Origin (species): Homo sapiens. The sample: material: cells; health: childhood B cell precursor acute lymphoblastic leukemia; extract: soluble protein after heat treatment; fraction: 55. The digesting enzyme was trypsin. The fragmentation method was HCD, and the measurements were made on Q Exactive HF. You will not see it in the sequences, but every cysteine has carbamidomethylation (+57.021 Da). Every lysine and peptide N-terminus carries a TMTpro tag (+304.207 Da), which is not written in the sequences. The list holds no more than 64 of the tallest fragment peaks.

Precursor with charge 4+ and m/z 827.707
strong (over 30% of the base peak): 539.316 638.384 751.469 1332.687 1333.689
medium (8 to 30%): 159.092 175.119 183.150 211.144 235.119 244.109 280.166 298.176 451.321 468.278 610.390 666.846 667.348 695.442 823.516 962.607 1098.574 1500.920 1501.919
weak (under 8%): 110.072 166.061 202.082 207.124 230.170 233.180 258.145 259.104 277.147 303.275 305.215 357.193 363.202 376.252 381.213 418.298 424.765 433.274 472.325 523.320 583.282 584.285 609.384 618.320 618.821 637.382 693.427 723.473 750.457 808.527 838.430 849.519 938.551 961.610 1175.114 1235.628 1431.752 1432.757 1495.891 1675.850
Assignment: YAVIPLSTNSGLIGWVPHCDTLHALIR (confidence 99%)
PTMs: only the fixed ones | Formula: C145[13C]7H240N38[15N]2O40S | Theoretical neutral mass: 3306.7872 Da | Bond coverage: 14 of 26 | Source protein: Serine/threonine-protein kinase mTOR (MTOR, P42345) | Protein's organism: Homo sapiens | Order not fixed by the main ion series: P5-L6, S7-W15, T21-L22, A24-I26
What each peak is: 110.072 Imm-H | 159.092 Imm-W | 175.119 y1 | 183.150 internal-IP-CO | 202.082 internal-NS | 207.124 internal-PH-CO | 211.144 internal-IP | 235.119 internal-PH | 244.109 internal-GW | 258.145 internal-SGL | 259.104 internal-NSG | 280.166 internal-PLS-H2O | 298.176 internal-PLS | 305.215 whole tag | 357.193 internal-IGW | 468.278 b1 | 472.325 y4 | 539.316 b2 | 609.384 y5 | 610.390 a3 | 618.320 y10++ | 618.821 y10++ 13C | 638.384 b3 | 666.846 y11++ | 723.473 a4 | 751.469 b4 | 823.516 y7 | 938.551 y8 | 961.610 b6 | 962.607 b6 13C | 1098.574 y9 | 1235.628 y10 | 1332.687 y11 | 1333.689 y11 13C | 1431.752 y12 | 1432.757 y12 13C